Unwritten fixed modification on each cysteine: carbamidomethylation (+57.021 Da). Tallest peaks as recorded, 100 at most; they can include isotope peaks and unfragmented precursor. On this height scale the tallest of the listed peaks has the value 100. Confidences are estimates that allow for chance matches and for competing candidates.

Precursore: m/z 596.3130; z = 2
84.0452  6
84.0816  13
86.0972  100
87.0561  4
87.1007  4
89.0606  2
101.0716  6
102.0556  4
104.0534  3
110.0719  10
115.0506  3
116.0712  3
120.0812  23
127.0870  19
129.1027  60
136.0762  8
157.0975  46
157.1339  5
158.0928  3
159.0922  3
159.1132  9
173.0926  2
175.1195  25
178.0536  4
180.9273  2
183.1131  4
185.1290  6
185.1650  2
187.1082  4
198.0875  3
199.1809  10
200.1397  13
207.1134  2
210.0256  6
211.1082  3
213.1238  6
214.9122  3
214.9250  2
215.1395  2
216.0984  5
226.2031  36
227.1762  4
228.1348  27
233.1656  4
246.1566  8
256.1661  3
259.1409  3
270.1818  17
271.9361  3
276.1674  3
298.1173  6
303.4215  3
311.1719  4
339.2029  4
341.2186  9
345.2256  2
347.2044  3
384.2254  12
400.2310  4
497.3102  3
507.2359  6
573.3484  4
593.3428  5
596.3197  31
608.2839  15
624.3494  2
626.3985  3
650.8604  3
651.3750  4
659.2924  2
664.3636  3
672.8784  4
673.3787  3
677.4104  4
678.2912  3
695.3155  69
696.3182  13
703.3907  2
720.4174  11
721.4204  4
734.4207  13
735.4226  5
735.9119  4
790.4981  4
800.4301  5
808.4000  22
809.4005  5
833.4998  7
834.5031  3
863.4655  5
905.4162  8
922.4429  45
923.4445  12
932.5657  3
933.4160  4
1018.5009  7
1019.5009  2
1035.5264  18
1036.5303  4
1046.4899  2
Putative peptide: [+43.0058]-IINISTCATR, high, 90%
Modified residues: carbamylation on the N-terminus | Precursor mass error: +3.1 ppm | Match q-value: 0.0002 | Source protein: Uncharacterized oxidoreductase MexAM1_META1p0182 (NITINOP_0161, A0A0S4KL23) | Taxon: Candidatus Nitrospira | Neutral mass: 1190.611 Da
Fragment annotation:
86.0972	imm L/I
695.3155	y6
129.1027	a1
157.0975	b1
922.4429	y8
228.1348	int(IN)
175.1195	y1
808.4000	y7
1035.5264	y9
270.1818	b2
608.2839	y5
696.3182	y6 iso1
200.1397	int(IN-CO)
384.2254	b3
923.4445	y8 iso1
341.2186	int(INI)
905.4162	y8-NH3
1018.5009	y9-NH3
507.2359	y4
809.4005	y7 iso1
1036.5303	y9 iso1
87.1007	imm L/I iso1
87.0561	imm N
678.2912	y6-NH3
347.2044	y3
158.0928	y1-NH3
276.1674	y2
259.1409	y2-NH3
497.3102	b4
173.0926	int(AT)
1019.5009	y9-NH3 iso1

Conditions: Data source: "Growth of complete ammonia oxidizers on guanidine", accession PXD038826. The sample was obtained from Candidatus Nitrospira inopinata. Proteomics of the comammox bacterium Nitrospira inopinata grown on guanidine or ammonium as sole substrate. The design compares protein expression between the two substrate treatments, with replicate cultures. Peptides were generated by digestion with trypsin. Instrument: Q Exactive HF (fragmentation by HCD).